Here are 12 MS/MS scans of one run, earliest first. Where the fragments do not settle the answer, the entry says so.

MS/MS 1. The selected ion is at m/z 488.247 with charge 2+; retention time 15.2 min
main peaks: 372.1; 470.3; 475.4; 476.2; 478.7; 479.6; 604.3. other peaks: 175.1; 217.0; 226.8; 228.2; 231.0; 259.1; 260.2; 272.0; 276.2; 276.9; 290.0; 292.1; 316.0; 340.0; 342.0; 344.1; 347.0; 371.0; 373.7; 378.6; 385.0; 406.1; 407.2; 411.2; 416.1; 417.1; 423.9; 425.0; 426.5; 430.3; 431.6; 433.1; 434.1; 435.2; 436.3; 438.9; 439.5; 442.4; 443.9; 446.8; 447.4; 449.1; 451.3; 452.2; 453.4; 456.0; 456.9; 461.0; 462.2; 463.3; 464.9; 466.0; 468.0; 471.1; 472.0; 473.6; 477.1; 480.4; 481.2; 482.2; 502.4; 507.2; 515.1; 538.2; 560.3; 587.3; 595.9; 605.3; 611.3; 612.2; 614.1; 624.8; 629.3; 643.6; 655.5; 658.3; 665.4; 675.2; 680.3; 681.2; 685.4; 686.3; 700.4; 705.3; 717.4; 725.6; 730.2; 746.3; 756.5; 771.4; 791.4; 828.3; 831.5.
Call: SGNLEQATR, 95%
Labelled peaks: 175.1 [y1]; 231.0 [a3]; 276.2 [y2]; 347.0 [y3]; 372.1 [b4]; 475.4 [y4]; 479.6 [prec-H2O++]; 604.3 [y5]; 605.3 [y5 iso1]; 611.3 [b6-H2O]; 612.2 [b6-NH3]; 629.3 [b6]; 717.4 [y6]

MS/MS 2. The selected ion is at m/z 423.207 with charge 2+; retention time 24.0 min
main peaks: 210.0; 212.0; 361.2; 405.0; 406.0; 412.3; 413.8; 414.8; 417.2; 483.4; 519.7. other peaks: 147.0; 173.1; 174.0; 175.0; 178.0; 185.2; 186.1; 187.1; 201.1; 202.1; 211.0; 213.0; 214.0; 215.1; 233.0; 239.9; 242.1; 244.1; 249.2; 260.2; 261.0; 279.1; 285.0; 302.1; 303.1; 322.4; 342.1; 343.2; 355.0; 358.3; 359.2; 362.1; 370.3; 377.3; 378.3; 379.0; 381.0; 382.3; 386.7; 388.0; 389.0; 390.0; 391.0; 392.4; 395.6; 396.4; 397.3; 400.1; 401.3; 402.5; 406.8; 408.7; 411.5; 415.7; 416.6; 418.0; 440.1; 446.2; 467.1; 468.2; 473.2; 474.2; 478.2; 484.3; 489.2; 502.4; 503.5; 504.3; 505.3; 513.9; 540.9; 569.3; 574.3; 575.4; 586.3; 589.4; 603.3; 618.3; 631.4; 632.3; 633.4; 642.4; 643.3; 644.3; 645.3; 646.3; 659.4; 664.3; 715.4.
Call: unknown

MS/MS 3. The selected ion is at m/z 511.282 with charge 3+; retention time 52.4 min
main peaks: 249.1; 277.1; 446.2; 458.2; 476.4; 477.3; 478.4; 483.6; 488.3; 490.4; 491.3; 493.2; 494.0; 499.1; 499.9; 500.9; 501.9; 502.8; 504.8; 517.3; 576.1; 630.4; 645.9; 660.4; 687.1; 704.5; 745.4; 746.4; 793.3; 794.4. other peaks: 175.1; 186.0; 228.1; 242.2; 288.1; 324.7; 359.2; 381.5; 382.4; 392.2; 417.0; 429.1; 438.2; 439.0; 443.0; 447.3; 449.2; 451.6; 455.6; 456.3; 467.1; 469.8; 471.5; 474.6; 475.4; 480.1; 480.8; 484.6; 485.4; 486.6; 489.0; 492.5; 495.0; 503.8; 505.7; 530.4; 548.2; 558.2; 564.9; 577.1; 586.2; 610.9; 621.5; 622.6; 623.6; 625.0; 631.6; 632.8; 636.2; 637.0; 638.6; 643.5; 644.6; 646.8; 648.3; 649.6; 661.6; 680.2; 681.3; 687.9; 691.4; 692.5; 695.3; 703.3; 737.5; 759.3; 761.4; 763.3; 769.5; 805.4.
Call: LKPVIAFDC[Carbamidomethyl]AEIR, 98%
Labelled peaks: 175.1 [y1]; 242.2 [b2]; 288.1 [y2]; 382.4 [y6++]; 438.2 [b4]; 443.0 [b8++]; 488.3 [y4]; 645.9 [y11++]; 648.3 [y5]; 763.3 [y6]; 769.5 [b7]

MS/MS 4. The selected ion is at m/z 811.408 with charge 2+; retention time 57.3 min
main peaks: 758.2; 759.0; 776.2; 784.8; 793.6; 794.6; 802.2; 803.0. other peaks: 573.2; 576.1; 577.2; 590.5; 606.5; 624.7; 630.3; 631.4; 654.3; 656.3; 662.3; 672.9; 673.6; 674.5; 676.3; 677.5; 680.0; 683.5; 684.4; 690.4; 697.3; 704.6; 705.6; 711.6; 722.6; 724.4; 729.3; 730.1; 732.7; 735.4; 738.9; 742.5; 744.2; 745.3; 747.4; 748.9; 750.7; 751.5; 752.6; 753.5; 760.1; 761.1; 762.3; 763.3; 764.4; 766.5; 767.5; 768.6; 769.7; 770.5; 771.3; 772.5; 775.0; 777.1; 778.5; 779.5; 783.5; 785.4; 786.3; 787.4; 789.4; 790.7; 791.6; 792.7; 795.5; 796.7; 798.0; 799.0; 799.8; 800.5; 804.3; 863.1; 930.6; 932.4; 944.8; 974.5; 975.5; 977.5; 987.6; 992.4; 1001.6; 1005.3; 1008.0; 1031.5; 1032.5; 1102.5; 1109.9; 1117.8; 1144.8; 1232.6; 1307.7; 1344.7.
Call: QWYLTHYGVEIGR, 70%
Labelled peaks: 793.6 [y7]; 794.6 [y7 iso1]; 802.2 [prec-H2O++]; 930.6 [y8]; 975.5 [b7-NH3]; 1307.7 [y11]

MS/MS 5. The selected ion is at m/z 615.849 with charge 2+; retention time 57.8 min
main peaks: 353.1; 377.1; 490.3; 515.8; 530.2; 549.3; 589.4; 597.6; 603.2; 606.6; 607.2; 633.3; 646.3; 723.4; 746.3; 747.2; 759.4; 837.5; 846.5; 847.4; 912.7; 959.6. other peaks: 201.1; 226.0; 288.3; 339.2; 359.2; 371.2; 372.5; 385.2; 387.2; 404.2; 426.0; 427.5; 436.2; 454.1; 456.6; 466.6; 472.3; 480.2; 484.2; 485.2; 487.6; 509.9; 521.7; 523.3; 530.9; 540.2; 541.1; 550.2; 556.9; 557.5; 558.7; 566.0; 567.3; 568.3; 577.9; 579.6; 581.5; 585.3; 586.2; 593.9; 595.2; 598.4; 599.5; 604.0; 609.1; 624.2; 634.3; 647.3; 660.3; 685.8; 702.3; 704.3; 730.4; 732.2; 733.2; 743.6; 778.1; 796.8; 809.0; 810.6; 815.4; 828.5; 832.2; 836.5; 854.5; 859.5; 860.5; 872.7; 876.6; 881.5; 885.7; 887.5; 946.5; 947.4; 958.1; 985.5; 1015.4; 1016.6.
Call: EAALSLGVLTEK, 98%
Labelled peaks: 201.1 [b2]; 359.2 [y3-H2O]; 377.1 [y3]; 385.2 [b4]; 472.3 [b5]; 490.3 [y4]; 515.8 [y10++]; 567.3 [b6-H2O]; 585.3 [b6]; 589.4 [y5]; 606.6 [prec-H2O++]; 646.3 [y6]; 647.3 [y6 iso1]; 723.4 [b8-H2O]; 759.4 [y7]; 828.5 [y8-H2O]; 836.5 [b9-H2O]; 846.5 [y8]; 847.4 [y8 iso1]; 854.5 [b9]; 959.6 [y9]

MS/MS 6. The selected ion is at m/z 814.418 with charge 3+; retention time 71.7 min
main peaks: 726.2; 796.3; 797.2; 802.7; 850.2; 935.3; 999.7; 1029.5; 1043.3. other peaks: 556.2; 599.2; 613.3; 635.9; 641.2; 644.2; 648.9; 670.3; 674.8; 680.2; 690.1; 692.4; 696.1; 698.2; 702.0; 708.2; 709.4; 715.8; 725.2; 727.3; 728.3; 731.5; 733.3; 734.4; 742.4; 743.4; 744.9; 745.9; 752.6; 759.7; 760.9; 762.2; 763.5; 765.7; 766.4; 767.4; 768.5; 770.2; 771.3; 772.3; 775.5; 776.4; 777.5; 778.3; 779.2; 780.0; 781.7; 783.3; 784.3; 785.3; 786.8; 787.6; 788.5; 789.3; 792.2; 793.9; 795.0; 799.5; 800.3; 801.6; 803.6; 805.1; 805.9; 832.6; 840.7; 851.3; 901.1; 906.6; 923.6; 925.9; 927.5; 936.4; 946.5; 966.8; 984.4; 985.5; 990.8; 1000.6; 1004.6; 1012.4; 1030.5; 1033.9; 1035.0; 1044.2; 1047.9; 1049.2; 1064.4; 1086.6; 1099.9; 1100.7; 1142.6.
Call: AGGGNSEGIAPFLQLPHFTEATVK, 98%
Labelled peaks: 726.2 [b9-NH3]; 727.3 [b9-NH3 iso1]; 743.4 [b9]; 796.3 [b10-H2O]; 850.2 [y15++]; 906.6 [y16++]; 935.3 [y17++]; 999.7 [y18++]; 1029.5 [y9]; 1030.5 [y9 iso1]; 1043.3 [y19++]; 1142.6 [y10]

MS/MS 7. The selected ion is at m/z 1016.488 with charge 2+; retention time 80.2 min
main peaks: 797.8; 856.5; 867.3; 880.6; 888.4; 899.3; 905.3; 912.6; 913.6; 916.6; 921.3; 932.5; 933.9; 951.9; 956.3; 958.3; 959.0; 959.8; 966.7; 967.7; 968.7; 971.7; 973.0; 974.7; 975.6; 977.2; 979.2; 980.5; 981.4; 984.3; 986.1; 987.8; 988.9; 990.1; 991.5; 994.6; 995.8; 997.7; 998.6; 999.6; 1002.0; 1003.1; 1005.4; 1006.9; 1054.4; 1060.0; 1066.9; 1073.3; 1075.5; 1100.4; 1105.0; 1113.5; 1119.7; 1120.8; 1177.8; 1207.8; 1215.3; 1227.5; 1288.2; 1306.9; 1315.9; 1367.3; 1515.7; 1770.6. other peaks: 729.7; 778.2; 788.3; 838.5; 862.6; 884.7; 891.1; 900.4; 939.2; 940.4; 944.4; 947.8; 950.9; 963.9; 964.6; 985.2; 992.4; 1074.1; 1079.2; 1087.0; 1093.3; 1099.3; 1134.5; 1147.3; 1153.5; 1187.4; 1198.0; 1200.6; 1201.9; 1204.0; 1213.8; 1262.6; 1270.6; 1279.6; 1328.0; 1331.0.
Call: unidentified

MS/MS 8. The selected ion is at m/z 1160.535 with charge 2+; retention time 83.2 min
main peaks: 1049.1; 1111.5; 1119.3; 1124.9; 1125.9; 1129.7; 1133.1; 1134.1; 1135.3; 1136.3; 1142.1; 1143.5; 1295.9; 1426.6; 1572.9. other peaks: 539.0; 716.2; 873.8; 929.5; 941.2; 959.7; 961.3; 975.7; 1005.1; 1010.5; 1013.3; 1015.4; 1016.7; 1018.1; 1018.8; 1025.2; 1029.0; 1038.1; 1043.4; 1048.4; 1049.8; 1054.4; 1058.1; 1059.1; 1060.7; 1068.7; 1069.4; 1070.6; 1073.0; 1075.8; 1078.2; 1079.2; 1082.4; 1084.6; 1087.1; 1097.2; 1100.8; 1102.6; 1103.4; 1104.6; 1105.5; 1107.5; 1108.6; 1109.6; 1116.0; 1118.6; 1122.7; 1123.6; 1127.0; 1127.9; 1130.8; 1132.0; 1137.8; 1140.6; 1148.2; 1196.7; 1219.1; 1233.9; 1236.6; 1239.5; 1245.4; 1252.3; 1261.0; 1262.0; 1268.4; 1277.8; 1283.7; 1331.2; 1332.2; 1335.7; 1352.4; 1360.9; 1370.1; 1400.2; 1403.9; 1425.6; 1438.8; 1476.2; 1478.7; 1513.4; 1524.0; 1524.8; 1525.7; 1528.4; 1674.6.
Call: unassigned

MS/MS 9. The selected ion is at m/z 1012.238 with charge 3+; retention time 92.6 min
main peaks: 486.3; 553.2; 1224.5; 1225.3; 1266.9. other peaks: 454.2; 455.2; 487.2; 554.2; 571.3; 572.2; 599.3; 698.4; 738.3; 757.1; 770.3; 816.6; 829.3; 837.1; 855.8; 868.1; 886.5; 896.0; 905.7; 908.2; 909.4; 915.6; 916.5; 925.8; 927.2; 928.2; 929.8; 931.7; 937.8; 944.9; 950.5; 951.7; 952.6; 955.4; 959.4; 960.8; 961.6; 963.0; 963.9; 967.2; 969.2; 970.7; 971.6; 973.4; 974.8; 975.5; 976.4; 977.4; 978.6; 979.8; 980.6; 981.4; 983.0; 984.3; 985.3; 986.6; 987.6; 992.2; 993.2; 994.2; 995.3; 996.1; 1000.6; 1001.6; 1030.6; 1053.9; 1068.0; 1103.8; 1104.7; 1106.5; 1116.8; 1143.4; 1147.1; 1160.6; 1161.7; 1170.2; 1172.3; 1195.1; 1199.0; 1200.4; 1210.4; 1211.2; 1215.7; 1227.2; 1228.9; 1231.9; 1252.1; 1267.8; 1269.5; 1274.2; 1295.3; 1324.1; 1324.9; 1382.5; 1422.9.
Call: none found

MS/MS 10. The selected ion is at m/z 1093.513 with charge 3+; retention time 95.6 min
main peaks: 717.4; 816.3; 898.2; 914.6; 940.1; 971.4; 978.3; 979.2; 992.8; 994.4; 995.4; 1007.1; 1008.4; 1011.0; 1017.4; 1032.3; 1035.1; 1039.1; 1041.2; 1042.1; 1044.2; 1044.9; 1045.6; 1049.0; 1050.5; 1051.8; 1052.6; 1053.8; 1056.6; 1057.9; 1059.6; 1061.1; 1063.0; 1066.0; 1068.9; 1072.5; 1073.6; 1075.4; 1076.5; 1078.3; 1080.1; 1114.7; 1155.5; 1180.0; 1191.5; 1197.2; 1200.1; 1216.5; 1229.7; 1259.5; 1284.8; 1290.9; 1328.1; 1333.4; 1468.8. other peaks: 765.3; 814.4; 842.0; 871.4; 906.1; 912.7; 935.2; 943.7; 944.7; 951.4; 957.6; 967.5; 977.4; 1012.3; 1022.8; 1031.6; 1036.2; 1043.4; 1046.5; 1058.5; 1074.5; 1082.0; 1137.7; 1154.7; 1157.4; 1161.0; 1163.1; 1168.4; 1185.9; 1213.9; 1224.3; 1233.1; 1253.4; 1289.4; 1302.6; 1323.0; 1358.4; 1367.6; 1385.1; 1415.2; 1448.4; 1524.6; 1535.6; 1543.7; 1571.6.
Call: unassigned

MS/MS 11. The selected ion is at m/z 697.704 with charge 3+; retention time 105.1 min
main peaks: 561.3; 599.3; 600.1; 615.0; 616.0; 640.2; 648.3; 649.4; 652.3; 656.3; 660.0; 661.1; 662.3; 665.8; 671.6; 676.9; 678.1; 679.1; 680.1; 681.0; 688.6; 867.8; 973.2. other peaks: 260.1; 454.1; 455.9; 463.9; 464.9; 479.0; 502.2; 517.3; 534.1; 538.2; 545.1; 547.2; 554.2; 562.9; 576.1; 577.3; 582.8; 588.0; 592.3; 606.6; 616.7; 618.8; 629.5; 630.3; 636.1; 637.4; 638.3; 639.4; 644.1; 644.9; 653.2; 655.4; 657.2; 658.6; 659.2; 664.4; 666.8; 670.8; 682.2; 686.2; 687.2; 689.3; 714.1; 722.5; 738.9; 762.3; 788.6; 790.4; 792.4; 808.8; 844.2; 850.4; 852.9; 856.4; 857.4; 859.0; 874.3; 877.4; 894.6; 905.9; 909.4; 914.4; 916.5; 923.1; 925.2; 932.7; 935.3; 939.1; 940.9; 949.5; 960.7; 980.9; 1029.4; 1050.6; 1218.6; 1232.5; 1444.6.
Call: GGPPGDLYVFIDVLSDSVLK, 90%
Labelled peaks: 260.1 [y2]; 502.2 [b10++]; 545.1 [y10++]; 561.3 [y5]; 616.0 [b12++]; 618.8 [y11++]; 630.3 [y6-H2O]; 648.3 [y6]; 649.4 [y6 iso1]; 665.8 [b13++]; 722.5 [b14++]; 856.4 [b9]; 857.4 [b9 iso1]; 916.5 [b18++]; 940.9 [y17++]; 973.2 [b19++]

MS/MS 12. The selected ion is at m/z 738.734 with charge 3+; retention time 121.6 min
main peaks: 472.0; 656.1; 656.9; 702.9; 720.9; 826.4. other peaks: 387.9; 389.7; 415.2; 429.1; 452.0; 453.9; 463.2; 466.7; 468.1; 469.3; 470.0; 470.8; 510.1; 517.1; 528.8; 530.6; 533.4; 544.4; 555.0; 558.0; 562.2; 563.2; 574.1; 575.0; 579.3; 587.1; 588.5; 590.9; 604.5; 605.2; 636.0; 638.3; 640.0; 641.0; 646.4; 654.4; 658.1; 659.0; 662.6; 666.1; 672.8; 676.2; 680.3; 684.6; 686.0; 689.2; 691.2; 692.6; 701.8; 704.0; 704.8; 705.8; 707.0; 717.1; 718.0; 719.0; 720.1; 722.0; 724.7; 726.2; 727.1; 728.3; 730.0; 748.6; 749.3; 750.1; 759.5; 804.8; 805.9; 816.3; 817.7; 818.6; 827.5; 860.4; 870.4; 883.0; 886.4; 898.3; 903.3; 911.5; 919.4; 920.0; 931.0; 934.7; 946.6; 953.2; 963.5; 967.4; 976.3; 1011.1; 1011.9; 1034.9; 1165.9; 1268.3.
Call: unidentified

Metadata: Proteolytic enzyme: trypsin. Peptide fragmentation: CID. Fragment tolerance: 0.5 m/z.